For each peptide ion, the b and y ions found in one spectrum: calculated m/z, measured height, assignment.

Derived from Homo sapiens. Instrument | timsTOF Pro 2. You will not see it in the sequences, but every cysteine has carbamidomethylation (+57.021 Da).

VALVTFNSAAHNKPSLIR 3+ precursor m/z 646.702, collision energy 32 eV
284.197 443 b3
383.265 327 b4
518.307 308 y9++
553.825 551 y10++
585.372 369 y5
597.341 377 y11++
654.363 250 y12++
677.367 509 b13++
713.467 187 y6
727.897 485 y13++
778.421 772 y14++
827.510 264 y7
827.955 999 y15++
884.497 762 y16++
920.015 316 y17++
964.569 187 y8
1035.606 142 y9
1307.718 148 y12
1454.786 166 y13

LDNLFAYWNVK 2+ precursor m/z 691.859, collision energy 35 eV
343.161 651 b3
360.224 379 y3
456.245 999 b4
546.303 294 y4
603.314 272 b5
674.351 89 b6
709.367 415 y5
780.404 714 y6
927.472 754 y7
1040.556 392 y8
1154.599 281 y9
1269.626 352 y10

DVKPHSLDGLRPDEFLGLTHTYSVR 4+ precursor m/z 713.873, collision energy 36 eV
343.198 745 b3
381.698 999 y6++
432.222 947 y7++
577.309 579 b5
625.330 595 y5
762.389 771 y6
777.425 539 b7
853.928 507 b15++
863.437 269 y7
892.452 450 b8
910.471 409 b16++
1046.047 839 b19++
1138.587 461 y20++
1207.117 290 y21++

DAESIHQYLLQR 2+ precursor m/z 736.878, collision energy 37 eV
303.178 514 y2
316.114 727 b3
403.146 461 b4
416.262 572 y3
516.230 679 b5
529.346 625 y4
653.289 509 b6
692.409 999 y5
781.348 553 b7
820.468 621 y6
944.411 674 b8
957.526 970 y7
1057.495 286 b9
1070.611 514 y8
1157.643 383 y9
1170.579 417 b10
1298.638 407 b11

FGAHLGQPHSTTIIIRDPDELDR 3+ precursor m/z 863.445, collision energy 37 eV
413.193 430 b4
526.277 353 b5
744.352 617 y6
865.478 999 b16++
939.489 525 y16++
1032.029 547 y18++
1207.609 209 b22++
1241.648 327 y10

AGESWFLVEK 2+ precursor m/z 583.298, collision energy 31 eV
258.108 842 b3
276.155 559 y2
375.224 347 y3
488.308 481 y4
635.376 948 y5
791.372 384 b7
821.456 379 y6
890.441 412 b8
908.488 999 y7
1037.530 500 y8
1094.552 379 y9

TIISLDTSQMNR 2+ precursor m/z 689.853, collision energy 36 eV
215.139 552 b2
289.162 301 y2
328.223 348 b3
415.255 186 b4
420.202 277 y3
548.261 327 y4
635.293 606 y5
643.366 303 b6
736.341 529 y6
744.414 308 b7
831.446 280 b8
851.368 451 y7
964.452 160 y8
1051.484 999 y9
1090.545 186 b10
1164.568 468 y10

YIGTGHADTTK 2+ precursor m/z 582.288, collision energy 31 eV
248.160 599 y2
277.155 552 b2
334.176 794 b3
349.208 473 y3
464.235 605 y4
492.245 479 b5
535.272 789 y5
629.304 636 b6
672.331 363 y6
700.341 515 b7
729.353 652 y7
815.368 337 b8
830.400 426 y8
887.422 999 y9
916.416 426 b9
1000.506 289 y10

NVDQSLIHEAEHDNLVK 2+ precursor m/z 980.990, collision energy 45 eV
359.265 758 y3
657.320 999 b6
770.404 318 b7
925.474 374 y8
1054.516 528 y9
1107.543 164 b10
1191.575 456 y10
1304.659 415 y11
1417.743 487 y12
1488.671 584 b13

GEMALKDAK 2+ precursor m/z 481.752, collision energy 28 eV
218.150 459 y2
318.112 524 b3
333.177 332 y3
389.149 185 b4
461.272 814 y4
502.233 428 b5
574.356 605 y5
630.328 448 b6
645.393 999 y6
745.355 197 b7
776.433 694 y7
816.392 96 b8

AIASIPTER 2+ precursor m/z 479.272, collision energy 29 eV
343.198 377 b4
405.209 319 y3
502.262 486 y4
615.346 180 y5
702.378 163 y6
773.415 999 y7

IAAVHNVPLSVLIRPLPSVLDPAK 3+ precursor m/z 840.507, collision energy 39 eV
315.203 635 y3
355.234 594 b4
430.230 557 y4
492.293 327 b5
543.314 230 y5
551.324 262 b11++
596.856 999 y11++
705.404 585 b7
709.940 852 y13++
826.467 456 y8
908.059 999 y17++
957.593 382 y18++
1014.614 704 y19++
1036.604 253 y10
1083.144 460 y20++
1103.160 980 b21++
1151.686 447 b22++
1203.715 157 y23++
1327.810 497 b13

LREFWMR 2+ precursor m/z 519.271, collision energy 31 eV
399.235 999 b3
492.239 429 y3
546.303 349 b4
639.307 460 y4
732.383 509 b5
768.350 650 y5
863.423 662 b6

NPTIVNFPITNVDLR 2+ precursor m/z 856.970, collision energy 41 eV
313.151 660 b3
403.230 800 y3
426.235 526 b4
502.298 483 y4
525.303 758 b5
616.341 580 y5
639.346 999 b6
717.389 768 y6
786.414 532 b7
830.473 403 y7
927.526 983 y8
996.551 451 b9
1074.594 580 y9
1188.637 935 y10
1287.706 263 y11
1400.790 424 y12
1425.737 489 b13
1501.837 306 y13